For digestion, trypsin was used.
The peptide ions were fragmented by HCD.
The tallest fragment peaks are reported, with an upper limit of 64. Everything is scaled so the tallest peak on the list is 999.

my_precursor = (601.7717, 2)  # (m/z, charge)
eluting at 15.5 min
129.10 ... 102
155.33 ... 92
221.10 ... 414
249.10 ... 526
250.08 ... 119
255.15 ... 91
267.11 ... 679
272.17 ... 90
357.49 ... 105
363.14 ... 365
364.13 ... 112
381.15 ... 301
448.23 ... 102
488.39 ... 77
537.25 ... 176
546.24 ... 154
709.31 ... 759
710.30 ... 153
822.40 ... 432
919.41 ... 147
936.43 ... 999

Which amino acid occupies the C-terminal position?
R (arginine).

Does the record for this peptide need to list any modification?
Affirmative: carbamidomethylation on C7.

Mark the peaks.
y7 936.43 | y5 709.31 | b2 267.11 | b2-H2O 249.10 | y6 822.40 | b3-H2O 363.14 | b3 381.15 | y8++ 537.25 | y4 546.24 | y7-NH3 919.41 | y2-NH3 255.15 | y2 272.17

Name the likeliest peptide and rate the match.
{"EHNIYNC(+57.02)PR": "confident, 99%"}

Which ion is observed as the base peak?
The peak at m/z 936.43 is assigned to y7, which represents the last 7 residues (NIYNCPR), charge 1+.